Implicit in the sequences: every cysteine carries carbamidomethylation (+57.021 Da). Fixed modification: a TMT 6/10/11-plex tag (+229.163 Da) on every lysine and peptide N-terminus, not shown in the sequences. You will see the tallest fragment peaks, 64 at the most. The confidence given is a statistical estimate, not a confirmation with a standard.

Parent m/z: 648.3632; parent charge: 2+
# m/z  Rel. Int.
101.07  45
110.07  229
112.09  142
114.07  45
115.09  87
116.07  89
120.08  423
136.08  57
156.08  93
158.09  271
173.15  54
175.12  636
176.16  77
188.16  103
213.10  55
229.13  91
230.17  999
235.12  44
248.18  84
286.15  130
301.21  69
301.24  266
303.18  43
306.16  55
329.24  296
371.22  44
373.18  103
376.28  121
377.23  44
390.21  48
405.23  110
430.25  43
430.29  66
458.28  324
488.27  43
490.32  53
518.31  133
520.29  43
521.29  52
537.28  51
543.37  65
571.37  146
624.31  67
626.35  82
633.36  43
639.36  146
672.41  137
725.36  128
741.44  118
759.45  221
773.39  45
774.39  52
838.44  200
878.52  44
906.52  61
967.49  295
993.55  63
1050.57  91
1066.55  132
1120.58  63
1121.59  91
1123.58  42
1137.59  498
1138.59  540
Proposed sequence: VELTSFSGAR (confidence 99%)
Modifications: only the fixed ones
Error: +2.7 ppm
Bonds covered: 9 of 9
Source protein: Collagen type VI alpha 3 chain (COL6A3, A0A669BIT2)
Position in protein: 1551-1560
Organism: Oreochromis niloticus
Residues whose order the peaks leave open: none
Peaks accounted for:
112.09 → R-17 immonium
120.08 → F immonium
158.09 → y1-17
175.12 → y1
229.13 → y2-17
230.17 → intact tag
286.15 → y3-17
301.24 → a1
303.18 → y3
329.24 → b1
373.18 → y4-17
390.21 → y4
430.29 → a2
458.28 → b2
537.28 → y5
543.37 → a3
571.37 → b3
624.31 → y6
639.36 → p-18^2
672.41 → b4
725.36 → y7
741.44 → b5-18
759.45 → b5
838.44 → y8
878.52 → a6
906.52 → b6
967.49 → y9
993.55 → b7
1050.57 → b8

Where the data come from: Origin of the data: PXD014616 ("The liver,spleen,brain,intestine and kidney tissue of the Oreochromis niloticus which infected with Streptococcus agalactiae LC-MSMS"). The sample derives from Oreochromis niloticus niloticus. The sample: fraction: 5. Proteins were subjected to digestion with trypsin. The spectra come from Q Exactive, and fragmentation was by HCD.